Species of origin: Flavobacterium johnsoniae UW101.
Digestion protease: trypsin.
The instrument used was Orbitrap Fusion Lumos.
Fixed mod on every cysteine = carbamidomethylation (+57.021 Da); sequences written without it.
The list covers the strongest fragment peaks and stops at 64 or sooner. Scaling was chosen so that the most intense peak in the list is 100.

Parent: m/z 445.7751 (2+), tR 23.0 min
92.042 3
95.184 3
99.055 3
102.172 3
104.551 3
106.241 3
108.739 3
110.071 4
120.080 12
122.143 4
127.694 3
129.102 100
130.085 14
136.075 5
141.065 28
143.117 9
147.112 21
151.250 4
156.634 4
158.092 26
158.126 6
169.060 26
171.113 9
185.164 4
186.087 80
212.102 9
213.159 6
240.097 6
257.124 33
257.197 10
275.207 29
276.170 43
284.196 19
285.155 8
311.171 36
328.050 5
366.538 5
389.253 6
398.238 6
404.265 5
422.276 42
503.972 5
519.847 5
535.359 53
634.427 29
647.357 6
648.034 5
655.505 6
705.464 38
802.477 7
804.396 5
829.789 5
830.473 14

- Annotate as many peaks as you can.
  y1 +K at 147.112 | y2 +K at 275.207 | y3 +F at 422.276 | y4 +I at 535.359 | y5 +V at 634.427 | y6 +A at 705.464 | b2 +AN at 186.087 | b3 +A at 257.124 | y1-H2O at 129.102 | y1-NH3 at 130.085 | y2-H2O at 257.197 | y3-H2O at 404.265 | y7-NH3 at 802.477 | b2-NH3 at 169.060 | b3-NH3 at 240.097 | a2 at 158.092 | AV-CO internal at 143.117 | AV internal at 171.113 | VI-CO internal at 185.164 | VI internal at 213.159 | FK internal at 276.170 | AVI internal at 284.196 | NAV internal at 285.155 | IFK internal at 389.253 | NAVI internal at 398.238 | immonium F at 120.080

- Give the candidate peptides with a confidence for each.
  ANAVIFKK (high)

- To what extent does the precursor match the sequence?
  Calculation gives m/z 445.7765, hence an error of -3.2 ppm.

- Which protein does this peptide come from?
  Uncharacterized protein (Fjoh_1743, A5FJ50), residues 36 to 43.

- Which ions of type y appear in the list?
  y1, y2, y3, y4, y5 and y6.

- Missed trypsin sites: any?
  The sequence shows 1: after K7.